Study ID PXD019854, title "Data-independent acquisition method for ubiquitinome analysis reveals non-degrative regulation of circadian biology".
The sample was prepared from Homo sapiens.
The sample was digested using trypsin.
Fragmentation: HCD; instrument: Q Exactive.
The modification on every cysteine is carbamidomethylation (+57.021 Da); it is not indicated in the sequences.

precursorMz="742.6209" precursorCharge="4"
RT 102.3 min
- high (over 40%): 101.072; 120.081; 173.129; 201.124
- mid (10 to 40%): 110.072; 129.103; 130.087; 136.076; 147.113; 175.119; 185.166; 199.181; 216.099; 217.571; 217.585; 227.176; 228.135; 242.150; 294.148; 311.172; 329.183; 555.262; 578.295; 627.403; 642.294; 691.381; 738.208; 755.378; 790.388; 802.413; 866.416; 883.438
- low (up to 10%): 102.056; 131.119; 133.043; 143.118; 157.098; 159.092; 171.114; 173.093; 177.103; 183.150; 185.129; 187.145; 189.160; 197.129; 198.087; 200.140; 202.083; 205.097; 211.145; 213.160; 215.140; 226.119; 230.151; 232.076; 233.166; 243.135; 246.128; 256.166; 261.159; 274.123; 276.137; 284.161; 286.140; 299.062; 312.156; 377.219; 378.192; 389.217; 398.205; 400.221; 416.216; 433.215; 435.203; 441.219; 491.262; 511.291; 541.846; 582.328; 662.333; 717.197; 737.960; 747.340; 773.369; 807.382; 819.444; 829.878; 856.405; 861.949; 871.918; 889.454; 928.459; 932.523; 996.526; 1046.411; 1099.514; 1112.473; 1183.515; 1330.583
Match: TVQSLACLEEADHTVGFILQLSNFM[+15.9949]K
Conf.: good, 90%
Other contenders: none in contention
Calculated monoisotopic mass: 2966.4518 Da | Precursor mass error: +0.9 ppm | Bond coverage: 12 of 25 | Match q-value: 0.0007 | Order not shown by the fragments: T1-V2, L5-G16, F17-I18
Ions assigned:
120.081,imm F
173.129,a2+
201.124,b2+
101.072,imm Q
642.294,y5+
755.378,y6+
129.103,y1-H2O+
242.150,internal-LQ
691.381,y6-CH4SO+
578.295,y5-CH4SO+
147.113,y1+
329.183,b3+
110.072,imm H
883.438,y7+
294.148,y2+
130.087,y1-NH3+
228.135,internal-VQ
216.099,internal-QS
199.181,internal-IL-CO
866.416,y7-NH3+
555.262,y4+
311.172,b3-H2O+
227.176,internal-IL
198.087,internal-QS-H2O
441.219,y3+
819.444,y7-CH4SO+
133.043,imm C(cam)
996.526,y8+
433.215,y7-H2O++
261.159,internal-FI
398.205,b4-H2O+
511.291,b5-H2O+
215.140,internal-LE-CO
416.216,b4+
932.523,y8-CH4SO+
230.151,y2-CH4SO+
233.166,internal-FI-CO
312.156,b3-NH3+
400.221,internal-QSLA
377.219,y3-CH4SO+
243.135,internal-LE
856.405,b16++
491.262,y4-CH4SO+
102.056,imm E
276.137,y2-H2O+
177.103,internal-GF-CO
200.140,internal-VQ-CO
185.129,internal-LA
157.098,internal-VG
582.328,b6-H2O+
274.123,internal-CL
232.076,internal-AC
202.083,internal-SN
205.097,internal-GF
378.192,y6++
246.128,internal-CL-CO